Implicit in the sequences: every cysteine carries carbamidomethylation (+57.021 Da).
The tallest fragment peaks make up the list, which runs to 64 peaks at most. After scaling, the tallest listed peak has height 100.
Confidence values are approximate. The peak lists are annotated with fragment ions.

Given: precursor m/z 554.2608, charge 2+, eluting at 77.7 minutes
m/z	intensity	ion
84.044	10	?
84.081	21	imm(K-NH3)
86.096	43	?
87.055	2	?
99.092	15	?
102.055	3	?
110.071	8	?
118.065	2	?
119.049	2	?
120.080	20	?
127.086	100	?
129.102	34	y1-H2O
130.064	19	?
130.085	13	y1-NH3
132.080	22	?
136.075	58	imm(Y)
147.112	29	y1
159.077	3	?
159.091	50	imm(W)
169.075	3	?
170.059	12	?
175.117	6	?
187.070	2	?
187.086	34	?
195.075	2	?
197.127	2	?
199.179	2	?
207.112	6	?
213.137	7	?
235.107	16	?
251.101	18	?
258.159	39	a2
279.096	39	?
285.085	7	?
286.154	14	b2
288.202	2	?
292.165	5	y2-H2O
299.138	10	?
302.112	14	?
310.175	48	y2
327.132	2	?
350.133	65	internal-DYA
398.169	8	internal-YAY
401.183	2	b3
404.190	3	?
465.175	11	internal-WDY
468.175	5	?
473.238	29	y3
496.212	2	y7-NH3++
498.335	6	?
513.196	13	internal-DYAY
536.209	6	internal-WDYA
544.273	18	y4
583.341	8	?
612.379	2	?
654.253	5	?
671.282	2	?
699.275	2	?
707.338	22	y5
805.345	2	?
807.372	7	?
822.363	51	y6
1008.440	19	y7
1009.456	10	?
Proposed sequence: VWDYAYYK
P(correct): 99%
Elemental formula: C56H70N10O14 | Calculated mass: 1106.5073 Da | Error: -0.2 ppm | Share of listed intensity explained: 53% | Protein: PrlC (MEDL_62017, A0A8S3UXM1) | Residues: 246-253 | Organism: Mytilus edulis | Observed mass: 1106.507 Da

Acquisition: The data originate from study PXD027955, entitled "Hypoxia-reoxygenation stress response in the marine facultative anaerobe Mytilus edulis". The origin of the sample is Mytilus edulis. Sample conditions: material: digestive gland mitochondria; extract: phosphoprotein enrichment; treatment: hypoxia-reoxygenation (10 min anoxia, 15 min reoxygenation). Enzymatic digestion was performed using trypsin. Which instrument? Q Exactive.